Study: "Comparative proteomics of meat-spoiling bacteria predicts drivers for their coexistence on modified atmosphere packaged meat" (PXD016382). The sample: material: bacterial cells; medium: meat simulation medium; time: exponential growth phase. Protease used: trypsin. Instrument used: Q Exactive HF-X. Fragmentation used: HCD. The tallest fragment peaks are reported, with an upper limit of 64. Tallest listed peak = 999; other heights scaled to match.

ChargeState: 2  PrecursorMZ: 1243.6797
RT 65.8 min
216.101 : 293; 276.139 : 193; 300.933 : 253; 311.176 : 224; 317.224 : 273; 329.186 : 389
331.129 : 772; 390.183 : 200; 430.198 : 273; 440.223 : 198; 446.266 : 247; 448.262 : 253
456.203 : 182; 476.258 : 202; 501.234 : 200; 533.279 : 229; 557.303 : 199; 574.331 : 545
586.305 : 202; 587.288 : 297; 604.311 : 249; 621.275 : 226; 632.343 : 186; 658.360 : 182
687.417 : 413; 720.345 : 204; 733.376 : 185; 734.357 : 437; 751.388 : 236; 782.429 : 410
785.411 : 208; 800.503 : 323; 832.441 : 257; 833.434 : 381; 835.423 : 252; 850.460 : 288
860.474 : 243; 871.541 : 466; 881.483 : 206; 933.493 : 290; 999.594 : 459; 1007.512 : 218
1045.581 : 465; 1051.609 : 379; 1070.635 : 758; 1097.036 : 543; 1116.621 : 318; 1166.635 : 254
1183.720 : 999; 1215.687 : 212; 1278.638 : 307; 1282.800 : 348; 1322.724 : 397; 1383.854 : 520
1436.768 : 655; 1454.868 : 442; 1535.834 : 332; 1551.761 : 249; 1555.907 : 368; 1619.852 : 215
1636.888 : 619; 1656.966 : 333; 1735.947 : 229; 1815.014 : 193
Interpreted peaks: 276.14 internal FGA, 311.18 b3-H2O, 329.19 b3, 390.18 internal NFGA, 448.26 a4, 476.26 b4, 533.28 b5, 586.31 b6-H2O, 587.29 b6-NH3, 604.31 b6, 733.38 b7-H2O, 734.36 b7-NH3, 751.39 b7, 782.43 y7, 832.44 b8-H2O, 833.43 b8-NH3, 850.46 b8, 881.48 y8, 933.49 b9-H2O, 1051.61 y10, 1166.64 y11, 1322.72 y13, 1436.77 y14, 1535.83 y15, 1619.85 y16-NH3, 1636.89 y16, 1735.95 y17
Top hit: LTNFGAFVTVNGVDGLVHISQLAN, probability 99%
Modifications: none
Elemental formula: C112H176N30O34
Calculated monoisotopic mass: 2485.2965 Da
Backbone bonds with an ion: 13 of 23
Source protein: 30S ribosomal protein S1 (rpfA, A0A1D2LUN4)
Protein positions: 198-221
Organism: Brochothrix thermosphacta
Specificity: one end was not made by the enzyme
Residues the ladder does not order: L1-N3, G12-V13, G15-L16, H18-N24